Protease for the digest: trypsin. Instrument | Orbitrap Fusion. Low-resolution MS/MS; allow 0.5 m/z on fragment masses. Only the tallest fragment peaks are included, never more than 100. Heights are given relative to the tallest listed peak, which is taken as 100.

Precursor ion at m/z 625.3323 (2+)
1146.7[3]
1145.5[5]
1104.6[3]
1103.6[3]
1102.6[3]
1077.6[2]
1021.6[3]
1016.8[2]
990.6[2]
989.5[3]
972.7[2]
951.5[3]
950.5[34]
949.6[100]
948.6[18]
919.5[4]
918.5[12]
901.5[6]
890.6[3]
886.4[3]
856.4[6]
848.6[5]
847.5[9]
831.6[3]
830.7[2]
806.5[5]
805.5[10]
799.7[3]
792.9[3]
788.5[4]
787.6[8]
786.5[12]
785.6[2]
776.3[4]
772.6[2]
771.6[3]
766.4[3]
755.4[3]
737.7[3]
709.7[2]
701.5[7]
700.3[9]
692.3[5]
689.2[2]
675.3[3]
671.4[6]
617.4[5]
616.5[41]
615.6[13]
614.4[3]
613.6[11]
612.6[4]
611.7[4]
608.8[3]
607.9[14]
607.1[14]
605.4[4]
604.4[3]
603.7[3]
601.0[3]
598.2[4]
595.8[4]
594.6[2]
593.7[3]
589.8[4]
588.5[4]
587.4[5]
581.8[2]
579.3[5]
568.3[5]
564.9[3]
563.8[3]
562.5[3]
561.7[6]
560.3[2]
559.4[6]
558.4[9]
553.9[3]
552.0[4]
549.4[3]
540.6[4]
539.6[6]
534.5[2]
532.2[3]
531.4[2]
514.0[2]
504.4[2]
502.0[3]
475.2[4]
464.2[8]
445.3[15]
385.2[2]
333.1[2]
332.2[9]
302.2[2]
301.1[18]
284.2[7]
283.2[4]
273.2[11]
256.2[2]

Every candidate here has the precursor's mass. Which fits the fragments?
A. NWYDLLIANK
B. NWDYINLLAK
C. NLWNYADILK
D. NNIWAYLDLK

Answer: A
b and y ion matches: 16 for A, 11 for B, 4 for C and 4 for D.

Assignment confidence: confident, 99%
Fragment ions: a2 273.2, b2-18 283.2, b2-17 284.2, b2 301.1, y3 332.2, y4 445.3, b3 464.2, y5 558.4, b4 579.3, precursor-18(2+) 616.5, y6 671.4, b5-17 675.3, b5 692.3, y7 786.5, b6 805.5, b6 13C 806.5, b7-17 901.5, b7 918.5, b7 13C 919.5, y8 949.6, y8 13C 950.5, b8 989.5, b8 13C 990.6, b9 1103.6